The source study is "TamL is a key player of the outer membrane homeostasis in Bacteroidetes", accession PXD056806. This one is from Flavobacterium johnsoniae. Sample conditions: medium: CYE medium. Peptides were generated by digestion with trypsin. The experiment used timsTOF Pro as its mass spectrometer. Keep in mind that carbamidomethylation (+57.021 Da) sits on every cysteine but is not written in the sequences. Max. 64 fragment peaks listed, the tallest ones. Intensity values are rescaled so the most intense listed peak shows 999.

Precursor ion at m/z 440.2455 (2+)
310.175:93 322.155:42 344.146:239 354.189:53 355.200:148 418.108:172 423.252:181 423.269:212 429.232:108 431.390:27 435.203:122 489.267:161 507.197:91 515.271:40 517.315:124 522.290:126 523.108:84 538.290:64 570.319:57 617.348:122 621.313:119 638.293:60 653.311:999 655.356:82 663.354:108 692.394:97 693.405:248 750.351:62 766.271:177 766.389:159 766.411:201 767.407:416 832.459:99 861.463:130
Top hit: LLDDLYK
Match probability: 0.99
PTMs: none
Elemental formula: C41H66N8O13
Monoisotopic mass: 878.4749 Da
Bond coverage: 5 of 6
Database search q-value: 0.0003
Protein match: adenosine deaminase (SAMN05444388_10483, A0A1M5M8I1)
Residues: 199-205
Protein's organism: Flavobacterium johnsoniae
Neutral mass: 878.476 Da
Stretches of unproven order: Y6-K7
Peak assignments:
310.175,y2
344.146,int. LDD
423.252,y3
538.290,y4
570.319,b5
653.311,y5
766.389,y6